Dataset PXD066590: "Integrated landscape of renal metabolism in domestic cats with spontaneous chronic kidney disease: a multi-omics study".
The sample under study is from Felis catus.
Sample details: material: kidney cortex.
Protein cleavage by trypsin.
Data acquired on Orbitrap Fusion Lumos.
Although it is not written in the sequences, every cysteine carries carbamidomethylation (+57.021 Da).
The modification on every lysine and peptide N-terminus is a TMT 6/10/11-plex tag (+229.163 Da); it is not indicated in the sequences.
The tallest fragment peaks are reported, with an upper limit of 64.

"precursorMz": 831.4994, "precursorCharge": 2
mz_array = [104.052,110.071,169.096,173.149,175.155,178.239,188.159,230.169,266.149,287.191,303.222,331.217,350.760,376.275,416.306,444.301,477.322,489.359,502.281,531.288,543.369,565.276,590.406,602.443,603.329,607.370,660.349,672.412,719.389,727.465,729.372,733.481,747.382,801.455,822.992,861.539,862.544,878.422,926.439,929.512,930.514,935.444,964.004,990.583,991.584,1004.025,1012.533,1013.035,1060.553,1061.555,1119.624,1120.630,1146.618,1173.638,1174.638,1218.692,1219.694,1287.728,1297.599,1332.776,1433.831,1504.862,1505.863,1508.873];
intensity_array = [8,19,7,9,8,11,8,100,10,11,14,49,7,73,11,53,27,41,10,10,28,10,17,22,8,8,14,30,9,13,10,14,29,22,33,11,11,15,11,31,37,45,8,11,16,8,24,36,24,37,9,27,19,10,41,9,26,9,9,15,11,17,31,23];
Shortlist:
1. TIVEEQMILK (confidence 99%)
Modified residues: only the fixed ones
Formula: C69[13C]8H134N14[15N]2O21S
Matched intensity: 43%
Cleavages seen: 9 of 9
Species: Felis catus
Measured neutral mass: 1660.984 Da
Order not fixed by the main ion series: none
Assignments: immonium M = 104.052 | whole tag = 230.169 | a1 = 303.222 | b1 = 331.217 | y1 = 376.275 | a2 = 416.306 | b2 = 444.301 | y2 = 489.359 | b3 = 543.369 | y3 = 602.443 | b4 = 672.412 | y4 = 733.481 | b5 = 801.455 | y5 = 861.539 | y5 M+1 = 862.544 | b6 = 929.512 | y6 = 990.583 | b7 = 1060.553 | y7 = 1119.624 | b8 = 1173.638 | y8 = 1218.692